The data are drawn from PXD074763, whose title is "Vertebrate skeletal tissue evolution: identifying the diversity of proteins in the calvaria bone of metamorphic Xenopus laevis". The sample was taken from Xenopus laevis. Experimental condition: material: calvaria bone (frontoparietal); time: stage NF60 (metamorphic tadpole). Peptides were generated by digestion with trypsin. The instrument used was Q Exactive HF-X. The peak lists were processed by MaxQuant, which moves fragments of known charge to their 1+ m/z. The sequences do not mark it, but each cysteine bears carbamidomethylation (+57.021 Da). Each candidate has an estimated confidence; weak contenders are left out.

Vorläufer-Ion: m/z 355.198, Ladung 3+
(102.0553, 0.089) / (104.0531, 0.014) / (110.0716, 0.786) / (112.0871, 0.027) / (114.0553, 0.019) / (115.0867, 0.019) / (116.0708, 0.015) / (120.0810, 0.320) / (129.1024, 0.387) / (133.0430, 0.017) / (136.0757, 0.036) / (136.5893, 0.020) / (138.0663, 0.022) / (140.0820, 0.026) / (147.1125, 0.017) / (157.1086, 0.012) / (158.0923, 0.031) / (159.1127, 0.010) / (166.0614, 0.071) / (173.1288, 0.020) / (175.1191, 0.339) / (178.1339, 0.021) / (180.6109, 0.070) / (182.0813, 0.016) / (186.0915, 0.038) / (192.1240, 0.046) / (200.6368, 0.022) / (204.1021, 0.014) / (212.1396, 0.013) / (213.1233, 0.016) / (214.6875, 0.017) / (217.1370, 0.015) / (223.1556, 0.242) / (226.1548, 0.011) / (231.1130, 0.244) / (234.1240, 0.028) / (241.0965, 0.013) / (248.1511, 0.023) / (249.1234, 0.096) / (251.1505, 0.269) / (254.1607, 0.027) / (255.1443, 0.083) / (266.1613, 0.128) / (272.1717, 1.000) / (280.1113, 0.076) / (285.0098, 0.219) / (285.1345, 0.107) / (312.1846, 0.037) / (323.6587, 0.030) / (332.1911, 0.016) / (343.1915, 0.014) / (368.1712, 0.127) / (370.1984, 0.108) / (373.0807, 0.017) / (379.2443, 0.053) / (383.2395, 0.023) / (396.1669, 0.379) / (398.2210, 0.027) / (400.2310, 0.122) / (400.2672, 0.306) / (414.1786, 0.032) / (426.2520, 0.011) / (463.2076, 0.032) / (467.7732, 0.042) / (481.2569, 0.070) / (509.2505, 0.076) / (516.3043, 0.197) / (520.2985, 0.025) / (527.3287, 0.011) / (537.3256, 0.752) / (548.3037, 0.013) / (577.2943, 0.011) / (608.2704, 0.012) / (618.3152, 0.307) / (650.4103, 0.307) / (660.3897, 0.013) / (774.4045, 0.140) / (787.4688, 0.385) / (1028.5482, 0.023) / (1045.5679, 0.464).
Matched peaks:
102.0553: a1
110.0716: H immonium
112.0871: R-NH3 immonium
120.0810: F immonium
136.5893: y2(2+)
157.1086: y1-H2O
158.0923: y1-NH3
175.1191: y1
192.1240: y3-NH3(2+)
200.6368: y3(2+)
223.1556: internal-HI-CO
226.1548: internal-KP
249.1234: a2
251.1505: internal-HI
254.1607: y2-H2O
255.1443: y2-NH3
266.1613: internal-HK
272.1717: y2
285.1345: internal-FH
312.1846: y7(3+)
323.6587: b5-H2O(2+)
379.2443: internal-IHK
383.2395: y3-NH3
396.1669: b3-H2O
398.2210: internal-FHI
400.2672: y3
414.1786: b3
467.7732: y7(2+)
509.2505: b4-H2O
516.3043: internal-HIHK
520.2985: y4-NH3
537.3256: y4
650.4103: y5
774.4045: b6-H2O
787.4688: y6
Call: EFHIHKPR, probability 99%
Monoisotopic mass: 1062.5723 Da
Explained intensity: 69%
Backbone bonds with an ion: 7 of 7
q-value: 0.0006
From protein: Fetuin-B (fetub.L, A0A1L8GA27)
Location: 120-127
Neutral mass: 1062.572 Da
Cleavage: one end was not made by the enzyme
Order taken from the database: none